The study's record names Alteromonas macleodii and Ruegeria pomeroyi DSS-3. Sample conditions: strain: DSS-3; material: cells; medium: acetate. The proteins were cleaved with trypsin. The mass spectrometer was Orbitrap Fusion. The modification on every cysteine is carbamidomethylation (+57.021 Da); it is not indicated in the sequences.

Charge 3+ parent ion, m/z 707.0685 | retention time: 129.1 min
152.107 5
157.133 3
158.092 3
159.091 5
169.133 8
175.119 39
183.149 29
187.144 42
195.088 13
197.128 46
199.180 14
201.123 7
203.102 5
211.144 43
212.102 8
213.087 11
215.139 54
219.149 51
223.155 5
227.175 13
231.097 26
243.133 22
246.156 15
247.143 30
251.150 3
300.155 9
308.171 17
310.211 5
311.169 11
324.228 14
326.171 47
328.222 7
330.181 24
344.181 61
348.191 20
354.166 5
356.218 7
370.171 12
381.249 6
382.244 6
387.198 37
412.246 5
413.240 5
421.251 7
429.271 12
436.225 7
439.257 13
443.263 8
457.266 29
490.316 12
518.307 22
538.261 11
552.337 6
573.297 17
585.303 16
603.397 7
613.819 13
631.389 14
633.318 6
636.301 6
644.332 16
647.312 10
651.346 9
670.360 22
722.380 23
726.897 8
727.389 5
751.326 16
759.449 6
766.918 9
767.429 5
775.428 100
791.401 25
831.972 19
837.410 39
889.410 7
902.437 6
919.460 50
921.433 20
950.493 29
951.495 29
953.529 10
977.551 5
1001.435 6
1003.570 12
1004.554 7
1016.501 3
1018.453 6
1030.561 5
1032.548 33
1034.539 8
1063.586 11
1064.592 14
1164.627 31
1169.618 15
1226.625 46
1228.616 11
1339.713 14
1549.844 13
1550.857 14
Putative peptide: LTELLPLIGHIQFASVPDR (0.99)
Elemental formula: C98H159N25O27; Theoretical neutral mass: 2118.1837 Da; Precursor mass error: -0.0 ppm; Cleavages seen: 16 of 18; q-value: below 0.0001; Precursor neutral mass: 2118.184 Da
Matched peaks: 158.092 = y1-NH3, 175.119 = y1, 183.149 = int LP-CO, 187.144 = a2, 195.088 = int GH, 197.128 = b2-H2O, 199.180 = int LL-CO, 203.102 = int TE-CO, 211.144 = int LP, 213.087 = int PD, 215.139 = b2, 223.155 = int HI-CO, 227.175 = int LL, 231.097 = int TE, 243.133 = int EL, 251.150 = int HI, 308.171 = int IGH, 324.228 = int LLP, 326.171 = b3-H2O, 344.181 = b3, 356.218 = int ELL, 370.171 = y3-NH3, 381.249 = int PLIG, 387.198 = y3, 429.271 = a4, 439.257 = b4-H2O, 457.266 = b4, 518.307 = int PLIGH, 552.337 = b5-H2O, 573.297 = y5, 585.303 = y10 2+, 613.819 = y11 2+, 631.389 = int PLIGHI, 644.332 = y6, 670.360 = y12 2+, 726.897 = y13 2+, 766.918 = y14-NH3 2+, 775.428 = y14 2+, 791.401 = y7, 831.972 = y15 2+, 902.437 = y8-NH3, 919.460 = y8, 1003.570 = y18 2+, 1032.548 = y9, 1169.618 = y10, 1226.625 = y11, 1339.713 = y12, 1549.844 = y14, 1550.857 = y14 13C